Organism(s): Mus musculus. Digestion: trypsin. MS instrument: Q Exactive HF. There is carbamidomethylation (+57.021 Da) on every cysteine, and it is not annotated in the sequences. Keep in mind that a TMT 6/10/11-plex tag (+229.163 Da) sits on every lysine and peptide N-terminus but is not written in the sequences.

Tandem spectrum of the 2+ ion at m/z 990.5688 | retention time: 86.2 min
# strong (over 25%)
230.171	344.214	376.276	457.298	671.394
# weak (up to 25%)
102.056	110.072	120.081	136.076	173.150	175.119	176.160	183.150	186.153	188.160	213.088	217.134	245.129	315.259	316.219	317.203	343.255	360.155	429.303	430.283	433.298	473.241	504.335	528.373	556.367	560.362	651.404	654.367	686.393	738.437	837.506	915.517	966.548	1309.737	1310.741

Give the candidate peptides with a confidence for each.
NLVDPFVEVSFAGK [99%]

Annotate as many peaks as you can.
{"whole tag": 230.171, "b4": 671.394, "b1": 344.214, "b2": 457.298, "y1": 376.276, "a2": 429.303, "y2": 433.298, "imm F": 120.081, "b3": 556.367, "y5": 738.437, "y3": 504.335, "internal-PF": 245.129, "y10 iso1": 1310.741, "y4": 651.404, "a1": 316.219, "y6": 837.506, "internal-PFVE": 473.241, "y10": 1309.737, "internal-PF-CO": 217.134, "b6": 915.517, "y7": 966.548, "a3": 528.373, "internal-DPF": 360.155, "b4-NH3": 654.367, "imm E": 102.056, "internal-DP": 213.088}

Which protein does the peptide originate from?
Myoferlin (Myof, Q69ZN7), residues 393 to 406 (shared; other genes: 1).

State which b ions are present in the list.
b1, b2, b3, b4 and b6.

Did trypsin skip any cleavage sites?
No, none.

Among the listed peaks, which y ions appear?
y1, y2, y3, y4, y5, y6, y7 and y10.